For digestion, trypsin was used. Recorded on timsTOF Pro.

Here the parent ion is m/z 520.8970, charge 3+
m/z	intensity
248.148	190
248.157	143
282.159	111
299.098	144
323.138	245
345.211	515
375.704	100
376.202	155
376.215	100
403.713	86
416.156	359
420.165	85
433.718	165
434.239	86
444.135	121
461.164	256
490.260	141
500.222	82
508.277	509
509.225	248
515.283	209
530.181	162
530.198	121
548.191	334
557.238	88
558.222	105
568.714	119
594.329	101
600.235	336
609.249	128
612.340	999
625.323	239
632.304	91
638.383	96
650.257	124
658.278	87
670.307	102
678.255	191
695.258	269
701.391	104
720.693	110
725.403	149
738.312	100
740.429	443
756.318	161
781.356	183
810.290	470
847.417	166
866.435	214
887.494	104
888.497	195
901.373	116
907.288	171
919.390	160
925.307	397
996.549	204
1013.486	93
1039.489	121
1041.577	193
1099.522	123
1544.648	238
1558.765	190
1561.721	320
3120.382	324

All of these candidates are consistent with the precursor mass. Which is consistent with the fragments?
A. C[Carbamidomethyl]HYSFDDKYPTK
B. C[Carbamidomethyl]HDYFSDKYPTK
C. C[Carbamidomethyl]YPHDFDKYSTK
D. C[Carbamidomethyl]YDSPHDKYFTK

A. Matched b and y ions: 13 for A, 7 for B, 2 for C and 1 for D.

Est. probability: 0.99
Fragment ions:
248.157 y2
345.211 y3
376.202 y6²⁺
433.718 y7²⁺
461.164 b3
490.260 y4-H2O
508.277 y4
530.181 b4-H2O
548.191 b4
600.235 b9-NH3²⁺
632.304 y10²⁺
695.258 b5
810.290 b6
866.435 y7
907.288 b7-H2O
925.307 b7
1013.486 y8